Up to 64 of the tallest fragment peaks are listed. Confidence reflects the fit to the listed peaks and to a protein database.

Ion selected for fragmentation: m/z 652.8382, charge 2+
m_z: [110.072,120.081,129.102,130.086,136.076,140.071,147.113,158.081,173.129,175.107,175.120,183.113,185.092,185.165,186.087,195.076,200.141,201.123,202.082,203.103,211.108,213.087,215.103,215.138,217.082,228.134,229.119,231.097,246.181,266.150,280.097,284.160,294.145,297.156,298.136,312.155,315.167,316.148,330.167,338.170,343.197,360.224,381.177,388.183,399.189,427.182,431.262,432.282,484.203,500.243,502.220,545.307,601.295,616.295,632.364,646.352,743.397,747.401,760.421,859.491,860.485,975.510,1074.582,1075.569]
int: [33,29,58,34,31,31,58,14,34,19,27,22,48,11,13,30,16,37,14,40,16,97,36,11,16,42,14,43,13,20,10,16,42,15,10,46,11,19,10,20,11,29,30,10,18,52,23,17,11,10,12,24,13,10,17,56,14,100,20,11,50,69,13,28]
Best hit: ETVDLTTNANVK (high)
Modifications: none
Molecular formula: C54H93N15O22
Monoisotopic mass: 1303.6620 Da
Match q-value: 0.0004
Source protein: Exosome complex component 10 homolog (LOC118264918, A0A9R0CYH7)
Taxon: Spodoptera frugiperda
Fragment matches:
y(1)-H2O	129.102
y(1)-NH3	130.086
y(1)	147.113
TV-CO internal	173.129
TV-H2O internal	183.113
NA internal	186.087
TV internal	201.123
a(2)	203.103
b(2)-H2O	213.087
VD internal	215.103
LT internal	215.138
DL internal	229.119
b(2)	231.097
y(2)	246.181
b(3)-H2O	312.155
y(6)-NH3++	315.167
TVD internal	316.148
b(3)	330.167
y(3)-NH3	343.197
y(3)	360.224
TTNA internal	388.183
b(4)-H2O	427.182
y(4)	431.262
y(5)	545.307
y(6)	646.352
y(7)	747.401
y(8)	860.485
y(9)	975.510
y(10)	1074.582

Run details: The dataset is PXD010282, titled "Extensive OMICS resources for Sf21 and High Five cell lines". Organisms in this study: Spodoptera frugiperda and Trichoplusia ni. Recorded for this sample: strain: Sf21; material: cells; extract: tryptic peptides, high pH reversed-phase prefractionated; method: MaxQuant Andromeda peak list, HCD FTMS. Digestion protease: trypsin. Fragments with a clear isotope pattern were recalculated as singly charged ions.